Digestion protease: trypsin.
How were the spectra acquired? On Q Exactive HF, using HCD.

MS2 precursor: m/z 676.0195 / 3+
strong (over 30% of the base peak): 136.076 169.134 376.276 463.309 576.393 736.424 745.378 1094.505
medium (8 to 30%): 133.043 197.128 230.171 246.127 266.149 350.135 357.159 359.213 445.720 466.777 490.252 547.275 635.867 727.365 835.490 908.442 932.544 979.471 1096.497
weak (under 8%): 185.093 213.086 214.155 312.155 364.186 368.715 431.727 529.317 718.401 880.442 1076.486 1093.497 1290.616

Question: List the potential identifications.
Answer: (+229.16)-EMGPTYADPVC(+57.02)LSK(+229.16) 0.99

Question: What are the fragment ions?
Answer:
463.309  y2
1094.505  b8
736.424  y4
136.076  immonium Y
576.393  y3
745.378  b5
169.134  internal PV-CO
376.276  y1
932.544  y6
727.365  b5-H2O
547.275  b3
230.171  cleaved tag
908.442  b6
197.128  internal PV
979.471  b7
357.159  internal PVC(+57.02)
490.252  b2
835.490  y5
466.777  y6++
133.043  immonium C(cam)
350.135  internal YAD
359.213  b1
312.155  internal DPV
880.442  a6
368.715  y4++
185.093  internal DP-CO
1290.616  b10
213.086  internal DP
1076.486  b8-H2O

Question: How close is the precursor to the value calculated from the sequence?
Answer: Theoretical m/z 676.0178; mass error +2.5 ppm.